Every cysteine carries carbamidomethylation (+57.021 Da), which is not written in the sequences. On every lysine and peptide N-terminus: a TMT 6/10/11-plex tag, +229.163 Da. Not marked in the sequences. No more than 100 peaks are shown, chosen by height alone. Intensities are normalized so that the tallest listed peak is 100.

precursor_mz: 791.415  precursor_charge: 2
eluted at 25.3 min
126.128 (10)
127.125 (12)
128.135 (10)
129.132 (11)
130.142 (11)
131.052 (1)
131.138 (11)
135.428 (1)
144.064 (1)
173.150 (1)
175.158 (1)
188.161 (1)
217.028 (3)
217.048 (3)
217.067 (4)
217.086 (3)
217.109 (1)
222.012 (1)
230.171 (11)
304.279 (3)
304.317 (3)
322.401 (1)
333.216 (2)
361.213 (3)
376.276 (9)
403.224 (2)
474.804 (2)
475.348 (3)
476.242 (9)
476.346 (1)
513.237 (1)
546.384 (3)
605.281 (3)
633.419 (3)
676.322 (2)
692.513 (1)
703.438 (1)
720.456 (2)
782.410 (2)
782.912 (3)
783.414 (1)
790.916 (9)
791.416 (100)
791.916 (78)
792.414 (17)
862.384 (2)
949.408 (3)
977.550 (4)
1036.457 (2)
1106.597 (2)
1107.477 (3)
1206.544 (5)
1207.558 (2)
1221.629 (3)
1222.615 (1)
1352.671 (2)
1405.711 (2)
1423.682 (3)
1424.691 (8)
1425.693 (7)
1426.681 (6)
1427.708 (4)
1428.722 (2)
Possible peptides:
* MDEADASSAVK - very strong, 99%
Mods: only the fixed ones | Monoisotopic mass: 1580.8122 Da | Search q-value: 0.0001 | Measured neutral mass: 1580.815 Da | Stretches of unproven order: D5-A6
Assigned peaks:
126.13,reporter
127.13,reporter
128.14,reporter
129.13,reporter
130.14,reporter
131.14,reporter
230.17,whole tag
333.22,a1+
361.21,b1+
376.28,y1+
475.35,y2+
476.24,b2+
546.38,y3+
605.28,b3+
633.42,y4+
676.32,b4+
703.44,y5-NH3+
720.46,y5+
782.41,prec-H2O++
782.91,prec-NH3++
783.41,prec-NH3++ M+1
791.42,prec++
791.92,prec++ M+1
792.41,prec++ M+2
862.38,b6+
949.41,b7+
977.55,y8+
1036.46,b8+
1106.60,y9+
1107.48,b9+
1206.54,b10+
1207.56,b10+ M+1
1221.63,y10+

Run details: Species of origin: Rattus norvegicus. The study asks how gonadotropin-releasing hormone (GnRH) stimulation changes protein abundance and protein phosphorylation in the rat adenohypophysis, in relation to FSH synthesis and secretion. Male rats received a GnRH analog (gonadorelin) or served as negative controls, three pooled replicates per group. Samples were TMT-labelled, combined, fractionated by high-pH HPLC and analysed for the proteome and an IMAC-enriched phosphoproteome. Recorded for this sample: material: adenohypophysis; multiplexed conditions: negative control and GnRH (gonadorelin) treated. Protease: trypsin. Data were collected with HCD fragmentation on Q Exactive HF.